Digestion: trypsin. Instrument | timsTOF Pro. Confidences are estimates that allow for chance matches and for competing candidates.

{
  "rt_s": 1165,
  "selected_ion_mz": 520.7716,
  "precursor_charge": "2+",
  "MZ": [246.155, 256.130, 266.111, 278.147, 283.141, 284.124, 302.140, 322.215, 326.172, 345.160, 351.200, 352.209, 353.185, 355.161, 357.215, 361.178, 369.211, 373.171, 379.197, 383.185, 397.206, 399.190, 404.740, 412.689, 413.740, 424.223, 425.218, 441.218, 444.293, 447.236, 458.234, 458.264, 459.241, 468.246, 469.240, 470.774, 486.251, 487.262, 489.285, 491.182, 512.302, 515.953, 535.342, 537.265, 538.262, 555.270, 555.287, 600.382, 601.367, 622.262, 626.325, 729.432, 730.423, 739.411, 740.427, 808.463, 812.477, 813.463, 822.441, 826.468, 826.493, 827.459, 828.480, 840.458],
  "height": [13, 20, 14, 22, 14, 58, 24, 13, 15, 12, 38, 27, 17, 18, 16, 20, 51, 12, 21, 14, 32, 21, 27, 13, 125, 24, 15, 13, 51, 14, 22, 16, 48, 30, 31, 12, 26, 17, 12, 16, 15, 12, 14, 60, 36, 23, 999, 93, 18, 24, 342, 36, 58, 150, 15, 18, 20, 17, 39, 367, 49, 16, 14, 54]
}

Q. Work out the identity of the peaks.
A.
ion	m/z
y3 +GER	361.178
y4 +P	458.234
y5 +P	555.287
y5++	278.147
y6 +A	626.325
y7 +L	739.411
y8 +T	840.458
b3 +EAT	302.140
b5 +LA	486.251
y5-NH3	538.262
y8-H2O	822.441
b3-H2O	284.124
b4-H2O	397.206
b5-H2O	468.246
internal-ATLA	357.215

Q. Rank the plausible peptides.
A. EATLAPPGER (99%)